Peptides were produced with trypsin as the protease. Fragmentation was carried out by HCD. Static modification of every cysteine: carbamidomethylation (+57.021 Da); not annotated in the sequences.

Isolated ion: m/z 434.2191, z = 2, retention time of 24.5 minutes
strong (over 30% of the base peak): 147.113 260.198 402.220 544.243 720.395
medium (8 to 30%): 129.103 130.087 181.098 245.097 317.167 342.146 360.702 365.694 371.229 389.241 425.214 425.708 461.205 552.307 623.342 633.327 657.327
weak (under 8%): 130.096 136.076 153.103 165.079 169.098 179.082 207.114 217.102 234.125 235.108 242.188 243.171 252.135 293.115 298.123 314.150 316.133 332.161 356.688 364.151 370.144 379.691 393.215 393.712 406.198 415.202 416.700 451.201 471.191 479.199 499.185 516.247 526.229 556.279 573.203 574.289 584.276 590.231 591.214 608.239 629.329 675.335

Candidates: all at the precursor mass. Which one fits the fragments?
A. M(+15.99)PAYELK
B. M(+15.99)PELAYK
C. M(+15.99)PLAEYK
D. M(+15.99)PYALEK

The answer is A, M(+15.99)PAYELK. Ion types: b and y; matched: 11 for A, 5 for B, 5 for C and 7 for D.

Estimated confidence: 99%
Fragment assignments:
  129.103 y1-H2O
  130.087 y1-NH3
  136.076 immonium Y
  147.113 y1
  169.098 internal PA
  181.098 b2-CH4SO
  207.114 internal AY-CO
  217.102 a2
  235.108 internal AY
  242.188 y2-H2O
  243.171 y2-NH3
  245.097 b2
  252.135 b3-CH4SO
  260.198 y2
  293.115 internal YE
  298.123 b3-H2O
  316.133 b3
  332.161 internal PAY
  360.702 y6 2+
  364.151 internal AYE
  371.229 y3-H2O
  389.241 y3
  402.220 precursor-CH4SO 2+
  406.198 internal YEL
  415.202 b4-CH4SO
  425.214 precursor-H2O 2+
  425.708 precursor-NH3 2+
  451.201 a4
  461.205 internal PAYE
  479.199 b4
  544.243 b5-CH4SO
  552.307 y4
  574.289 internal PAYEL
  590.231 b5-H2O
  608.239 b5
  623.342 y5
  657.327 b6-CH4SO
  720.395 y6